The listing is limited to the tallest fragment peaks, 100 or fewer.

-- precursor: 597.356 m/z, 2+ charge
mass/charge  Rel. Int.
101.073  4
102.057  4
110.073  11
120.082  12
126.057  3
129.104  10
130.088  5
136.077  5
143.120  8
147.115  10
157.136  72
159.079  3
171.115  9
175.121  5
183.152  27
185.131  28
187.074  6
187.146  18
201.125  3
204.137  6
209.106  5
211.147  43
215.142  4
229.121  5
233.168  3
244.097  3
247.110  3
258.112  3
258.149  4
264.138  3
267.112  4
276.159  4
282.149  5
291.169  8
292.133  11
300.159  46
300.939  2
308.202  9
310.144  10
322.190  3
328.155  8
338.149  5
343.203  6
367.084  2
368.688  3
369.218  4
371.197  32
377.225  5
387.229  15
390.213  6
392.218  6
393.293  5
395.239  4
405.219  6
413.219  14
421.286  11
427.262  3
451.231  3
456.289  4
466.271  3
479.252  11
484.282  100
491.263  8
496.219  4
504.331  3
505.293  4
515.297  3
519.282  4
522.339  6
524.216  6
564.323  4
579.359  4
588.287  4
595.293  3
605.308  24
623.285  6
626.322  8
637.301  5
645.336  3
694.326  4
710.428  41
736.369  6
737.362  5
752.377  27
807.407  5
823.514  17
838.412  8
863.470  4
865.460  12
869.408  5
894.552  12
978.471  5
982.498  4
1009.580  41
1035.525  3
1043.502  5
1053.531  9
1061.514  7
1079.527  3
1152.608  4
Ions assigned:
y1 +K: 147.115
y2 +E: 276.159
y3 +H: 413.219
y6 +LIA: 710.428
y7 +I: 823.514
y8 +A: 894.552
y9 +D: 1009.580
y9(2+): 505.293
b2 +AI: 185.131
b3 +D: 300.159
b4 +A: 371.197
b5 +I: 484.282
y1-H2O: 129.104
y1-NH3: 130.088
y2-H2O: 258.149
b3-H2O: 282.149
b5-H2O: 466.271
b6-H2O: 579.359
b10-H2O(2+): 515.297
a2: 157.136
a4: 343.203
a5: 456.289
internal DA-CO: 159.079
internal DA: 187.074
internal ID-CO: 201.125
internal AH: 209.106
internal ID: 229.121
internal HE: 267.112
internal IAH: 322.190
internal AHE: 338.149
imm(E): 102.057
imm(H): 110.073
Peptide matches:
1. AIDAILIAHEK [almost certain]
Mods: none
Elemental formula: C54H92N14O16
Calculated monoisotopic mass: 1192.6816 Da
Intensity explained: 51%
Neutral mass: 1192.697 Da
Likely co-fragmented peptide: LGEEAHVALDQFSTSGK [z=3] - b2 171.115, y2 204.137, y3 291.169, y4 392.218, y5 479.252, y6 626.322, b6 637.301, b7 736.369, b8 807.407, y8 869.408, y9 982.498, b10 1035.525, y10 1053.531, y11 1152.608

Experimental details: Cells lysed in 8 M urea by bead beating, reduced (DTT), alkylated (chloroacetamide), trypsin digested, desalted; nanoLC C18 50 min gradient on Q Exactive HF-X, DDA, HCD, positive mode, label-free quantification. Conditions of this sample: material: bacterial cells; medium: meat simulation medium; time: exponential growth phase. Proteolysis was carried out with trypsin. Spectra were recorded on Q Exactive HF-X using HCD fragmentation.